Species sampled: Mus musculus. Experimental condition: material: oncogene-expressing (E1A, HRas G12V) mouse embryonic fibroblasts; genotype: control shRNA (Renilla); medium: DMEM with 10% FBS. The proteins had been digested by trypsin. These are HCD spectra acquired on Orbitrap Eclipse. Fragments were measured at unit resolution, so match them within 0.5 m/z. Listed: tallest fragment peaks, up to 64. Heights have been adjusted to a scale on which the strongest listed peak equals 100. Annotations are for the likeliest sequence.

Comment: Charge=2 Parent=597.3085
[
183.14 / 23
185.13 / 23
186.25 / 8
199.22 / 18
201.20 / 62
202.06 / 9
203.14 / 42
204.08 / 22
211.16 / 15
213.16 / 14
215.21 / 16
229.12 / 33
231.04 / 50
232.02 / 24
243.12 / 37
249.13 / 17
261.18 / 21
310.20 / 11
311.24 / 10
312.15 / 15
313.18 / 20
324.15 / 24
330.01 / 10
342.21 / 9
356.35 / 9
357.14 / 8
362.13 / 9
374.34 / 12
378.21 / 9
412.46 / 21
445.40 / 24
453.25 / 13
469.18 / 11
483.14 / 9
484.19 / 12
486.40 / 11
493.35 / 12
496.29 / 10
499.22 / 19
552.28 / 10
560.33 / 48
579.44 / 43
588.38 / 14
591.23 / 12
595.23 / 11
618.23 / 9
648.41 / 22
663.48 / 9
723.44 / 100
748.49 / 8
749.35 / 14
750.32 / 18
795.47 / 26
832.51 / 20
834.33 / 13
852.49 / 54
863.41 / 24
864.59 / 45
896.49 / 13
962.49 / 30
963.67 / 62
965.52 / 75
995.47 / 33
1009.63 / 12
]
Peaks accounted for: y3 = 261.18 | y4 = 374.34 | y5 = 445.40 | y6 = 560.33 | y7 = 723.44 | y8 = 852.49 | y9 = 965.52 | b2 = 229.12 | b3 = 342.21 | b6 = 749.35 | y3-H2O = 243.12 | y4-H2O = 356.35 | b2-H2O = 211.16 | b3-H2O = 324.15 | b4-H2O = 453.25 | a2 = 201.20 | parent-H2O²⁺ = 588.38
Potential peptides:
1) EVLEYN[Deamidated]ALGGK (0.99)
PTMs: deamidation on N6
Molecular formula: C53H84N12O19
Calculated mass: 1192.5976 Da
Error: +4.1 ppm
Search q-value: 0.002
Neutral mass: 1192.602 Da